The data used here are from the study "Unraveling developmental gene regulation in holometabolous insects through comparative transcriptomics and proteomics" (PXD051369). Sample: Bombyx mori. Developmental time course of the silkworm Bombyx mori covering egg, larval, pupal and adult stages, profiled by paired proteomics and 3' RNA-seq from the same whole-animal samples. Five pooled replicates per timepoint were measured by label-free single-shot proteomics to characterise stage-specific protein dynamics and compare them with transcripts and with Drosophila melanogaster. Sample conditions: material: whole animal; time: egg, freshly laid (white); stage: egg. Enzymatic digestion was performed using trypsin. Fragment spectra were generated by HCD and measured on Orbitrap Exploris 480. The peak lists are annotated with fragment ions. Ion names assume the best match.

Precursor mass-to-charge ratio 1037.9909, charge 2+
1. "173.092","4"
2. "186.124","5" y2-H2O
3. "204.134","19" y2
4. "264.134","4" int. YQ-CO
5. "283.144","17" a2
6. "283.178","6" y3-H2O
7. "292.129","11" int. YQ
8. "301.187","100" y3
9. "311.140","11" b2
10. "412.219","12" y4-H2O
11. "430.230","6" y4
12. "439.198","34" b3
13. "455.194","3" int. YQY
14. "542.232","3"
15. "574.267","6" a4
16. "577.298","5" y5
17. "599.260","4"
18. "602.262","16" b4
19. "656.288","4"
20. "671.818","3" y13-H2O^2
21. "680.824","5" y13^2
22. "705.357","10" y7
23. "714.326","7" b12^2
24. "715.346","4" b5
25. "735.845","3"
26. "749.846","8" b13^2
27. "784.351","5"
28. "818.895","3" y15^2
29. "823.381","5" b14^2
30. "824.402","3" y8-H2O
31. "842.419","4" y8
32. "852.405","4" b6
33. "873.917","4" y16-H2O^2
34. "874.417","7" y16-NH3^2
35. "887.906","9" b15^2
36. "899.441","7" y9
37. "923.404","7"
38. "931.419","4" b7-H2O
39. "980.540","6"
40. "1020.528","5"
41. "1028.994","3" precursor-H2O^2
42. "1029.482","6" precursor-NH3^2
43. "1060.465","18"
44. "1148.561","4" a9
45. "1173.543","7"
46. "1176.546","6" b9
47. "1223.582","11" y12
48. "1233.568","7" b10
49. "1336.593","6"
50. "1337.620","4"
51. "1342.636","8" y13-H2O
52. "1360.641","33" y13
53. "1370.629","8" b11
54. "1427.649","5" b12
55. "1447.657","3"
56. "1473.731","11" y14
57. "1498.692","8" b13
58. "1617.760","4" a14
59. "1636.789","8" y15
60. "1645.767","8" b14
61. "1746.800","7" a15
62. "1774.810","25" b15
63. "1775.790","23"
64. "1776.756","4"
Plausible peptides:
- FYQYIHD[Dehydrated]QVGHGAFEPGK, probable
Modified residues: dehydration on D7; Precursor error: -1.2 ppm; Matched intensity: 83%; Order not fixed by the main ion series: F1-Y2, D7-V9, G17-K18